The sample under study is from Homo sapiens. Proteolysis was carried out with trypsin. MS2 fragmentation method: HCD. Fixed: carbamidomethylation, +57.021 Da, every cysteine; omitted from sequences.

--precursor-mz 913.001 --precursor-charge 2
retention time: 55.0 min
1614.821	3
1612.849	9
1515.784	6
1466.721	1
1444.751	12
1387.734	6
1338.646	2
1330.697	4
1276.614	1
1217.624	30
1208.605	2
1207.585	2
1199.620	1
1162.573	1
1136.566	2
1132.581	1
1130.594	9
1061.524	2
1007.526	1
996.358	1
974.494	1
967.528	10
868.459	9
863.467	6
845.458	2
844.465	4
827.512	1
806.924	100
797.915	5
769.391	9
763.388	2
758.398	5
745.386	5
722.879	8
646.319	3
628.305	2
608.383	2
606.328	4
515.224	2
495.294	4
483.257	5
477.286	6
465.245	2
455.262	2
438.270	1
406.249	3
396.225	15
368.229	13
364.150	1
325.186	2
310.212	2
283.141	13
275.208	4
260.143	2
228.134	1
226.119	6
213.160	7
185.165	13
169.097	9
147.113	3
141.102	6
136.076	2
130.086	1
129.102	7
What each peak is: 147.113 = y(1) +K | 275.208 = y(2) +K | 406.249 = y(3) +M | 477.286 = y(4) +A | 606.328 = y(5) +E | 769.391 = y(6) +Y | 868.459 = y(7) +V | 967.528 = y(8) +V | 1130.594 = y(9) +Y | 1217.624 = y(10) +S | 1330.697 = y(11) +I | 1387.734 = y(12) +G | 1444.751 = y(13) +G | 722.879 = y(13)^2 | 1515.784 = y(14) +A | 758.398 = y(14)^2 | 1612.849 = y(15) +P | 806.924 = y(15)^2 | 863.467 = y(16)^2 +L | 213.160 = b(2) +VL | 310.212 = b(3) +P | 438.270 = b(5) +AG | 495.294 = b(6) +G | 608.383 = b(7) +I | 129.102 = y(1)-H2O | 130.086 = y(1)-NH3 | 1199.620 = y(10)-H2O | 797.915 = y(15)-H2O^2 | 185.165 = a(2) | 141.102 = int(PA-CO) | 169.097 = int(PA) | 226.119 = int(PAG) | 228.134 = int(GGI) | 260.143 = int(MK) | 283.141 = int(PAGG) | 364.150 = int(YEA) | 396.225 = int(PAGGI) | 483.257 = int(PAGGIS) | 136.076 = immonium Y
Top hit: VLPAGGISYVVYEAMKK
Confidence: firm
Monoisotopic mass: 1823.9855 Da | Explained intensity: 85% | Cleavages seen: 16 of 16 | From protein: Mitochondrial carrier protein SCaMC-3L (SLC25A41, Q8N5S1)